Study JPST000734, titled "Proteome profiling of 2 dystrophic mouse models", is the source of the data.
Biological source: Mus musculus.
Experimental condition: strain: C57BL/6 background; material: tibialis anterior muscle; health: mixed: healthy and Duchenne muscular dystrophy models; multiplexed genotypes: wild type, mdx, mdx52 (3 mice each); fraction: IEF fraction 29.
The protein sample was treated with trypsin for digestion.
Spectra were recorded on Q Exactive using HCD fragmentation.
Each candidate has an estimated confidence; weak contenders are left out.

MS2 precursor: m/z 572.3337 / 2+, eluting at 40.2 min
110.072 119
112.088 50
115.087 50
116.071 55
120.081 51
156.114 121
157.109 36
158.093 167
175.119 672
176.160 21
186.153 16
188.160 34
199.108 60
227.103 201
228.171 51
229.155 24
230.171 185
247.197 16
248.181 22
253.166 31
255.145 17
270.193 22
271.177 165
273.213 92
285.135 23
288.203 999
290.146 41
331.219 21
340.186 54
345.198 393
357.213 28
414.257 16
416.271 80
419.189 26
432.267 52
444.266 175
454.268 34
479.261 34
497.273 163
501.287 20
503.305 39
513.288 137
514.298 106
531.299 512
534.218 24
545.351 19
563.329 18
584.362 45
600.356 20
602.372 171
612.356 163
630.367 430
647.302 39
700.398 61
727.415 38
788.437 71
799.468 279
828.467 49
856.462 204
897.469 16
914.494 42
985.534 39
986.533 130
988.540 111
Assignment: (tmt)-DVSVPELR
Confidence: 99%
Mods: a TMT 6/10/11-plex tag on the N-terminus
Formula: C47[13C]4H87N12[15N]O16
Calculated mass: 1142.6498 Da
Matched intensity: 78%
Bond coverage: 7 of 7
From protein: NADPH:adrenodoxin oxidoreductase, mitochondrial (Fdxr, Q61578)
Taxon: Mus musculus
Ion assignments: 112.088: imm(R-NH3); 157.109: y1-H2O; 158.093: y1-NH3; 175.119: y1; 199.108: PE-CO internal; 227.103: PE internal; 230.171: tag ion; 270.193: y2-H2O; 271.177: y2-NH3; 288.203: y2; 340.186: PEL internal; 345.198: b1; 416.271: a2; 444.266: b2; 497.273: y4-NH3; 503.305: a3; 513.288: b3-H2O; 514.298: y4; 531.299: b3; 563.329: precursor-H2O(2+); 602.372: a4; 612.356: b4-H2O; 630.367: b4; 700.398: y6; 727.415: b5; 799.468: y7; 828.467: a6; 856.462: b6